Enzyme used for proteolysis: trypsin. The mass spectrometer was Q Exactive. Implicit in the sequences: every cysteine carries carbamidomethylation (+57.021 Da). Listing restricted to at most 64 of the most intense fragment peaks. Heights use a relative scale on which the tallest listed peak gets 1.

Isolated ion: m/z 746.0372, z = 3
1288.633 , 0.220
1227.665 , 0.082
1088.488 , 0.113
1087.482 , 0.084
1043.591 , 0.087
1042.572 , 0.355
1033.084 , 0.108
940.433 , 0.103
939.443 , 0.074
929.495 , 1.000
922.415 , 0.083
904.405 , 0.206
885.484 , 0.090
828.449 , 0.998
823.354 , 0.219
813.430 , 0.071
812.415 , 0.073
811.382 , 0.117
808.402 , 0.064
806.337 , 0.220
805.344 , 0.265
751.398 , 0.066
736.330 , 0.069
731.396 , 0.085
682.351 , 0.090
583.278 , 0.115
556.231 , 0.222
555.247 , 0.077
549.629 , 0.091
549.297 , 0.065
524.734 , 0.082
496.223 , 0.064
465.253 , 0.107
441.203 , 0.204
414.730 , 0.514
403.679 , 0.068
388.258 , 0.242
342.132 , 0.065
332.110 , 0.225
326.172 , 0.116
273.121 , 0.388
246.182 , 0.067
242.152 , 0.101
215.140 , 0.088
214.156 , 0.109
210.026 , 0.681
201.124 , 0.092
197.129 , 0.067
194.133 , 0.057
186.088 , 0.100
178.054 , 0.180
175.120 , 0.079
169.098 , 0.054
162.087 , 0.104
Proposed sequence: QITDDYSVSGQITPDEVAAVK
ID confidence: near certain
Alternative assignments: none found
Mods: none | Bonds covered: 10 of 20 | Order not shown by the fragments: Q1-I2, T3-S7, G10-Q11, D15-V17, V20-K21
Assignments:
186.088  GQ internal
197.129  IT-H2O internal
214.156  a2
215.140  IT internal
242.152  b2
246.182  y2
273.121  SGQ internal
326.172  b3-NH3
332.110  TDD internal
342.132  PDE internal
388.258  y4
414.730  y8++
441.203  b4-NH3
465.253  y9++
555.247  b5-H2O
556.231  b5-NH3
583.278  PDEVAA internal
731.396  y7
805.344  b7-H2O
823.354  b7
828.449  y8
904.405  b8-H2O
922.415  b8
929.495  y9
1042.572  y10
1227.665  y12